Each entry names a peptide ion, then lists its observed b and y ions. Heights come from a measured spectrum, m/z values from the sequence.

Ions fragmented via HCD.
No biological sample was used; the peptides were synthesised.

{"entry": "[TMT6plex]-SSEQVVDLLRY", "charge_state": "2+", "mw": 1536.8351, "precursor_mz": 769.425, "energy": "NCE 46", "productMz": [182.081, 317.202, 338.182, 404.234, 451.266, 533.277, 564.350, 661.335, 679.377, 760.404, 778.446, 859.472, 974.499, 1005.573, 1087.583, 1221.647], "I": [2, 17, 9, 15, 6, 49, 45, 100, 4, 42, 4, 9, 49, 2, 3, 6], "assignment": ["y1", "b1", "y2", "b2", "y3", "b3", "y4", "b4", "y5", "b5", "y6", "b6", "b7", "y8", "b8", "y10"]}

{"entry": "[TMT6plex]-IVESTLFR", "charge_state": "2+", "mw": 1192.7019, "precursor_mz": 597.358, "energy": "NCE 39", "productMz": [175.119, 322.187, 343.254, 435.271, 442.323, 536.319, 571.365, 623.351, 658.397, 752.394, 759.445, 851.462, 872.529], "I": [100, 12, 56, 7, 28, 5, 35, 40, 28, 19, 69, 53, 30], "assignment": ["y1", "y2", "b1", "y3", "b2", "y4", "b3", "y5", "b4", "y6", "b5", "y7", "b6"]}

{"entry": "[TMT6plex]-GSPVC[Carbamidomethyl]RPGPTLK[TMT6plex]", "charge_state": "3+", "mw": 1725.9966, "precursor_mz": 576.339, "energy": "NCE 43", "productMz": [287.192, 344.234, 374.224, 376.276, 421.271, 443.742, 489.360, 492.268, 499.321, 520.779, 579.337, 590.407, 619.829, 628.871, 676.371, 677.397, 687.460, 720.913, 730.376, 744.482, 841.534], "I": [31, 15, 100, 88, 12, 21, 43, 2, 4, 3, 3, 25, 4, 3, 3, 20, 34, 5, 21, 34, 57], "assignment": ["b1", "y4++", "b2", "y1", "y6++", "b6++", "y2", "b7++", "y7++", "b8++", "y8++", "y3", "b10++", "y9++", "b11++", "y10++", "y4", "y11++", "b5", "y5", "y6"]}